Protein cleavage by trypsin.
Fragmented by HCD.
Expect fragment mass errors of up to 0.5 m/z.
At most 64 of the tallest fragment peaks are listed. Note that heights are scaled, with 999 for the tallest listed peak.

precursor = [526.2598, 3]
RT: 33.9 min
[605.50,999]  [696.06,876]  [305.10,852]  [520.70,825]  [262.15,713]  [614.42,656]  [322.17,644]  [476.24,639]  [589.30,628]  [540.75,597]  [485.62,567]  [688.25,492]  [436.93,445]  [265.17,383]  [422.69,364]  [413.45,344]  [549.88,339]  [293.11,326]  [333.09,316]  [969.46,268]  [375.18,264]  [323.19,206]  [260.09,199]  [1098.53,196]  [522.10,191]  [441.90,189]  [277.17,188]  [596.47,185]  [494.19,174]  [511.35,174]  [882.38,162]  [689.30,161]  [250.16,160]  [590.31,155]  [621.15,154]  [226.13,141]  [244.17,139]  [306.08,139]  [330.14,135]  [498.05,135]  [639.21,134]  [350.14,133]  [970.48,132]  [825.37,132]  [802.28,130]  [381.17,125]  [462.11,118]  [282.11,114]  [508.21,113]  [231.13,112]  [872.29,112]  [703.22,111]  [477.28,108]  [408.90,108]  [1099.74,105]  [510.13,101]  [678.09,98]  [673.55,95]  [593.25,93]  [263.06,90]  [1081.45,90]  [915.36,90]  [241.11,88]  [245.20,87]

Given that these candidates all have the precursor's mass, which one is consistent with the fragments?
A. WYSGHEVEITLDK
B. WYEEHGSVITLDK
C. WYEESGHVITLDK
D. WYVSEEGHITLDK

(C)

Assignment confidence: almost certain, 99%
Fragment annotation: 262.15 y2, 322.17 a2, 350.14 b2, 375.18 y3, 413.45 y7^2, 441.90 y8^2, 476.24 y4, 477.28 y4 13C, 485.62 y9^2 or b8-18^2, 549.88 y10^2, 589.30 y5, 590.31 y5 13C, 614.42 y11^2, 688.25 y6, 689.30 y6 13C, 696.06 y12^2, 825.37 y7, 882.38 y8, 969.46 y9, 970.48 y9 13C, 1098.53 y10